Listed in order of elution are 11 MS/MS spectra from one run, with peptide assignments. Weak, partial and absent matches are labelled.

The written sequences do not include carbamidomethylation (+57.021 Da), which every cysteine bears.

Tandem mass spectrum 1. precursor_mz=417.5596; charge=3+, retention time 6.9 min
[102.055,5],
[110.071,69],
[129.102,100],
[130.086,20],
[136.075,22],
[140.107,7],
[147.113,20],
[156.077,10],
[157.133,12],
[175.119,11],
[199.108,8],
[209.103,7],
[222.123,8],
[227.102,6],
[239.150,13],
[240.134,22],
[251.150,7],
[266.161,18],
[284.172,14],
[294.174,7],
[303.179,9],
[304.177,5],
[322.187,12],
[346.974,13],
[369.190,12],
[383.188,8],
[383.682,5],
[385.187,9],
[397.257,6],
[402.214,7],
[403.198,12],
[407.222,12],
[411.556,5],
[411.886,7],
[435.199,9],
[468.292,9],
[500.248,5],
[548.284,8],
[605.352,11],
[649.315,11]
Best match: QKYPEHAIHK
Estimated confidence: 0.99
Modified residues: none; From protein: DNA replication licensing factor MCM5 (MCM5, P33992); Species: Homo sapiens
Assignments: 147.113 y1, 284.172 y2, 397.257 y3, 468.292 y4, 605.352 y5, 303.179 y5^2, 129.102 y1-18, 130.086 y1-17, 266.161 y2-18, 407.222 y7-18^2, 239.150 b2-18, 240.134 b2-17, 402.214 b3-18, 403.198 b3-17, 500.248 b4-17, 383.188 b6-18^2, 383.682 b6-17^2, 411.556 precursor-18^3, 411.886 precursor-17^3, 199.108 int. PE-28, 209.103 int. HA, 227.102 int. PE, 251.150 int. IH, 322.187 int. HAI, 435.199 int. PEHA, 548.284 int. PEHAI, 102.055 Imm-E, 110.071 Imm-H, 136.075 Imm-Y

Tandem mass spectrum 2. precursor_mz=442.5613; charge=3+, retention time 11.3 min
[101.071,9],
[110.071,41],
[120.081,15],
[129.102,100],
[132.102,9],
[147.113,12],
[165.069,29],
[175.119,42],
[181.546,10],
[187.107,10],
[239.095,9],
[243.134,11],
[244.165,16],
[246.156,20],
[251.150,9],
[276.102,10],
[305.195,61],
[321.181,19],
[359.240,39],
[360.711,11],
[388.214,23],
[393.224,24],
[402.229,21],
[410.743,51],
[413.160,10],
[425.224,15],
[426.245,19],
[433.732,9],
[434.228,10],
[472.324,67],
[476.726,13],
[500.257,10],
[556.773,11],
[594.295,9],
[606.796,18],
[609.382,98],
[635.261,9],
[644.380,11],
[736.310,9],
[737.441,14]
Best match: LKDQEAKHDEL
Estimated confidence: 0.60
Could also be: none of these (0.40)
Assignments: 132.102 y1, 606.796 y10^2, 243.134 y2-18, 476.726 y8-17^2, 101.071 Imm-Q, 110.071 Imm-H
Probably mixed in: M[+15.9949]QHLIAR, 2+, precursor 442.74. Ions: 175.119 y1, 246.156 y2, 276.102 b2, 359.240 y3, 413.160 b3, 472.324 y4, 609.382 y5, 737.441 y6

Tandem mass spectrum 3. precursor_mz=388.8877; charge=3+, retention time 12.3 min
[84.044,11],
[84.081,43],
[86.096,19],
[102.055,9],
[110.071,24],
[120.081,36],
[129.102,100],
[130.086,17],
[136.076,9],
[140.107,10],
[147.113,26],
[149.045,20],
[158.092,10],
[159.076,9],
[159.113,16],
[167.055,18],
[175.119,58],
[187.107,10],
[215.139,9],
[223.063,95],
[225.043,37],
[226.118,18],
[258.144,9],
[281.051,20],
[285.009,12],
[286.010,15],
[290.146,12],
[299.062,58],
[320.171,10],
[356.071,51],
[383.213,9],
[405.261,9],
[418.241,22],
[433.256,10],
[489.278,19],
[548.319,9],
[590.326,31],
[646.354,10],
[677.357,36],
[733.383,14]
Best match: RYLTNKVDR
Estimated confidence: 0.98
Modified residues: none; From protein: Phosphoribosylformylglycinamidine synthase (PFAS, O15067); Species: Homo sapiens
Assignments: 175.119 y1, 290.146 y2, 320.171 b2, 433.256 b3, 158.092 y1-17, 405.261 a3, 383.213 precursor-17^3, 84.081 Imm-K-17, 86.096 Imm-L/I, 136.076 Imm-Y
Probably mixed in: VSTASVGR, 2+, precursor 388.72. Ions: 187.107 b2, 418.241 y4, 489.278 y5, 590.326 y6, 677.357 y7

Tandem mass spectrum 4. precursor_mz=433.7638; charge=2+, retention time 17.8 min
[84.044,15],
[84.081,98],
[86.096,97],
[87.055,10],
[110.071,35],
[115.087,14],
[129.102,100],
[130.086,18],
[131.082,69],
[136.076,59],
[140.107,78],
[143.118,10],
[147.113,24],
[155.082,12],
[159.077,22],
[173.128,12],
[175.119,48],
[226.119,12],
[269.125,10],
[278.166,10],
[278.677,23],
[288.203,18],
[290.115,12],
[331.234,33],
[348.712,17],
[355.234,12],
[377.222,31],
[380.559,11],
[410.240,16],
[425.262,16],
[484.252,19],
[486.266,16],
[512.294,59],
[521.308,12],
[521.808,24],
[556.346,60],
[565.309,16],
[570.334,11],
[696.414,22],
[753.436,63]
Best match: LLQSHLR
Estimated confidence: 0.98
Modified residues: none; From protein: Zinc transporter ZIP1 (SLC39A1, Q9NY26); Species: Homo sapiens
Assignments: 175.119 y1, 288.203 y2, 425.262 y3, 512.294 y4, 753.436 y6, 377.222 y6^2, 355.234 b3, 84.044 Imm-Q-17, 86.096 Imm-L/I, 110.071 Imm-H

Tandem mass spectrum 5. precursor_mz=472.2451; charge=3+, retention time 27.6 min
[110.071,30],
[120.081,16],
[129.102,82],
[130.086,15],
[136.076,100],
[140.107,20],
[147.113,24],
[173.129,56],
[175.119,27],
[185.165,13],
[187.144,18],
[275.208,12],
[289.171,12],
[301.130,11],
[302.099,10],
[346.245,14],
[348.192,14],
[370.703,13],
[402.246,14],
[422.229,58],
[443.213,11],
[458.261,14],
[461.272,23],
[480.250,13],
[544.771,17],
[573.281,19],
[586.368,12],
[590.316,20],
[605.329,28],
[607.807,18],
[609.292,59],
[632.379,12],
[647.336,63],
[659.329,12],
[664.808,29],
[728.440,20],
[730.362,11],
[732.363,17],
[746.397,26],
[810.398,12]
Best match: SLKEFYGEDAKK
Estimated confidence: 0.99
Modified residues: none; From protein: Aldehyde dehydrogenase, dimeric NADP-preferring (ALDH3A1, P30838); Species: Homo sapiens
Assignments: 147.113 y1, 275.208 y2, 346.245 y3, 461.272 y4, 590.316 y5, 647.336 y6, 810.398 y7, 607.807 y10^2, 458.261 b4, 605.329 b5, 129.102 y1-18, 130.086 y1-17, 173.129 a2, 302.099 int. GED, 120.081 Imm-F, 136.076 Imm-Y

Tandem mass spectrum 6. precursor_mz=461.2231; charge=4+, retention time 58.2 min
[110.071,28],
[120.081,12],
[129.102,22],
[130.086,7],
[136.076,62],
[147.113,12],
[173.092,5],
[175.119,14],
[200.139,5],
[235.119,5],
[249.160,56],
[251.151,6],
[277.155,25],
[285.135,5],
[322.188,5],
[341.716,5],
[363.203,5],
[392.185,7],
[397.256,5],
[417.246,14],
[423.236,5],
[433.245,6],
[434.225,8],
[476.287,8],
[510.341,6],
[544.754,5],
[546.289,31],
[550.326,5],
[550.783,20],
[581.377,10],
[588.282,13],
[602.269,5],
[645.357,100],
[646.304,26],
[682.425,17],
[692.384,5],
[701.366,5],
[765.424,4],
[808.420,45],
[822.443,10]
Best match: AKYIYDSAFHPDTGEK
Estimated confidence: 0.99
Modified residues: none; From protein: Sideroflexin-1 (SFXN1, Q9H9B4); Species: Homo sapiens
Assignments: 147.113 y1, 434.225 y4, 646.304 y6, 392.185 y7^2, 544.754 y10^2, 602.269 y11^2, 200.139 b2, 363.203 b3, 476.287 b4, 129.102 y1-18, 130.086 y1-17, 110.071 Imm-H, 120.081 Imm-F, 136.076 Imm-Y
Probably mixed in: CKELGITALHIK, 3+, precursor 461.60. Ions: 397.256 y3, 510.341 y4, 581.377 y5, 588.282 b5, 682.425 y6, 701.366 b6

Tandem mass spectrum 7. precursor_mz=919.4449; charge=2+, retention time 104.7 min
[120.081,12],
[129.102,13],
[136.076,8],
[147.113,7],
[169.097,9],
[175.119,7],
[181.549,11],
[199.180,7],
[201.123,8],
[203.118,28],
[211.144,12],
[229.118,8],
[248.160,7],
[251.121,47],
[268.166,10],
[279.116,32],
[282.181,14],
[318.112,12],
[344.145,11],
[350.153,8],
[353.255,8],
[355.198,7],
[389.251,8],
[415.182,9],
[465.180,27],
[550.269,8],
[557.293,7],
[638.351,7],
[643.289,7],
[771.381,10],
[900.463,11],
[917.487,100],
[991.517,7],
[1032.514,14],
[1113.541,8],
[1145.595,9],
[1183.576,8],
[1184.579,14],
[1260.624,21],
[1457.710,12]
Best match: FMADIDLDPGCTLNKK
Estimated confidence: 0.99
Modified residues: only the fixed ones; From protein: Threonine--tRNA ligase 1, cytoplasmic (TARS1, P26639); Species: Homo sapiens
Assignments: 147.113 y1, 389.251 y3, 917.487 y8, 1032.514 y9, 1145.595 y10, 1260.624 y11, 279.116 b2, 350.153 b3, 465.180 b4, 129.102 y1-18, 900.463 y8-17, 771.381 y14-18^2, 251.121 a2, 201.123 int. DI-28, 229.118 int. DI, 318.112 int. MAD, 344.145 int. DID, 415.182 int. ADID, 643.289 int. PGCTLN, 120.081 Imm-F

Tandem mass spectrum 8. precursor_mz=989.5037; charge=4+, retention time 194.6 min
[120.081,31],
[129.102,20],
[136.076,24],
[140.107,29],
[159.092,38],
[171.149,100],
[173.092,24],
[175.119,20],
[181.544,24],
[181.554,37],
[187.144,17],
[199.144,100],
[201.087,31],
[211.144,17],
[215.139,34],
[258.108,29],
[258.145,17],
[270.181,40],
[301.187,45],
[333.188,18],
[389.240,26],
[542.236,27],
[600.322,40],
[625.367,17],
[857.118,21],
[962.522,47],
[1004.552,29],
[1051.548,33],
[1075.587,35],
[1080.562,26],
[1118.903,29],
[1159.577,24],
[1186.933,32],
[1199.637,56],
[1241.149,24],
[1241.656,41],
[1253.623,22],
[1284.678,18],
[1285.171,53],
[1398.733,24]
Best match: VVAEGFDSANGINISPDDKYIYVADILAHEIHVLEK
Estimated confidence: 0.60
Could also be: none of these (0.40)
Assignments: 389.240 y3, 625.367 y5, 1004.552 y8, 1075.587 y9, 1241.149 y21^2, 1284.678 y22^2, 199.144 b2, 270.181 b3, 129.102 y1-18, 258.145 y2-18, 171.149 a2, 258.108 int. AEG, 120.081 Imm-F, 136.076 Imm-Y, 1241.656 y21^2+i, 1285.171 y22^2+i

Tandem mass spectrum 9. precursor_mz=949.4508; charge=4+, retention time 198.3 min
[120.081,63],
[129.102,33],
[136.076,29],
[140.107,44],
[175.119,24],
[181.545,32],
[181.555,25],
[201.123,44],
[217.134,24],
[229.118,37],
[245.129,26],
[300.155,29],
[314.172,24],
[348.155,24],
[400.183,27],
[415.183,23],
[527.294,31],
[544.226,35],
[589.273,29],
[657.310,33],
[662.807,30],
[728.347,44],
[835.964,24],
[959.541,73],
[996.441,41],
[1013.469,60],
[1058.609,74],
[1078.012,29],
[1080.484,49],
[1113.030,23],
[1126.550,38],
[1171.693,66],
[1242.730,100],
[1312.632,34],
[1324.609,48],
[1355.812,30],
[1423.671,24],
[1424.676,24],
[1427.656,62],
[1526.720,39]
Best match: EGDLSTKYDAPFVFAEVNADVVDWIQQDDGSVHK
Estimated confidence: 0.90
Modified residues: none; From protein: Protein-glutamine gamma-glutamyltransferase 2 (TGM2, P21980); Species: Homo sapiens
Assignments: 527.294 y5, 1013.469 y9, 1126.550 y10, 1312.632 y11, 1427.656 y12, 1526.720 y13, 1113.030 y20^2, 415.183 b4, 1080.484 b10, 589.273 b11^2, 1324.609 b12, 662.807 b12^2, 1423.671 b13, 129.102 y1-18, 996.441 y9-17, 201.123 int. LS, 217.134 int. PF-28, 245.129 int. PF, 314.172 int. DVV, 348.155 int. FAE, 400.183 int. VNAD, 120.081 Imm-F, 136.076 Imm-Y, 1424.676 b13+i
Probably mixed in: DLADELALVDVIEDKLK, 2+, precursor 950.02. Ions: 229.118 b2, 300.155 b3, 544.226 b5, 657.310 b6, 728.347 b7, 959.541 y8, 1058.609 y9, 1171.693 y10, 1242.730 y11, 1355.812 y12

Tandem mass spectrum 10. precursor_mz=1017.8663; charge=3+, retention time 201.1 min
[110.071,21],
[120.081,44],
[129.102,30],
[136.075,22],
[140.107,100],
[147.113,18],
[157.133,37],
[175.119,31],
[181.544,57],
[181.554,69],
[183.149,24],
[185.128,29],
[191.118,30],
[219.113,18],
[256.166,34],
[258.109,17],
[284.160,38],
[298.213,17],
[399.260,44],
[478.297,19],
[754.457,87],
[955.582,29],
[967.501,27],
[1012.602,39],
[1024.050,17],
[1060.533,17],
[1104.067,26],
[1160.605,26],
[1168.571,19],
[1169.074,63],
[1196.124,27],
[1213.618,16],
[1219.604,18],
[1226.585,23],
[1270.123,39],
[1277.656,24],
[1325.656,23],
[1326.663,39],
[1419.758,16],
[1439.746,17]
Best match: ALALEYALCLTGDGLAHLQATDPQQLLR
Estimated confidence: 0.90
Modified residues: only the fixed ones; From protein: Endoplasmic reticulum transmembrane helix translocase (ATP13A1, Q9HD20); Species: Homo sapiens
Assignments: 175.119 y1, 754.457 y6, 1419.758 y12, 967.501 y18^2, 1024.050 y19^2, 1104.067 y20^2, 1160.605 y21^2, 1196.124 y22^2, 1277.656 y23^2, 185.128 b2, 256.166 b3, 157.133 a2, 298.213 int. LAL, 110.071 Imm-H, 136.075 Imm-Y

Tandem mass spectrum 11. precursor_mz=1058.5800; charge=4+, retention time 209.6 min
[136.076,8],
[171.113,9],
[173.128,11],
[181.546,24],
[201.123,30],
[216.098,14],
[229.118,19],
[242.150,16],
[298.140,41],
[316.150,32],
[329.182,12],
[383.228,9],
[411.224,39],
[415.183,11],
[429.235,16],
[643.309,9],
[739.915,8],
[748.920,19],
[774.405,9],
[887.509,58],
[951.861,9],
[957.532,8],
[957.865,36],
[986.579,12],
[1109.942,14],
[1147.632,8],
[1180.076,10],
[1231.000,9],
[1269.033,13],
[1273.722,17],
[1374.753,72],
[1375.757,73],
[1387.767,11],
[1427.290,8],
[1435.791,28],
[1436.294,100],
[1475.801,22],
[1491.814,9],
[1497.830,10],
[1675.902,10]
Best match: DLSILSYLSQLQPPMPKPLSPLHSLTPYQVPFNAVALR
Estimated confidence: 0.60
Could also be: none of these (0.40)
Assignments: 887.509 y8, 986.579 y9, 1374.753 y12, 1475.801 y13, 1675.902 y15, 1435.791 y26^2, 957.532 y26^3, 229.118 b2, 316.150 b3, 429.235 b4, 1427.290 y26-17^2, 298.140 b3-18, 411.224 b4-18, 774.405 b7-18, 201.123 a2, 171.113 int. AV, 216.098 int. SQ, 242.150 int. QL, 329.182 int. LSQ, 136.076 Imm-Y, 1375.757 y12+i

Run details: Species listed for the study: Escherichia coli and Homo sapiens. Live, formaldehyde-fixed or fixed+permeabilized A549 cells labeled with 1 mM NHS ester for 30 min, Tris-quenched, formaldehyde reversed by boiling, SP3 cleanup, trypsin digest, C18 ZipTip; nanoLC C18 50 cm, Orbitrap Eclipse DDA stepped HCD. Digestion protease: trypsin. The instrument was Orbitrap Eclipse, and the fragmentation method was HCD.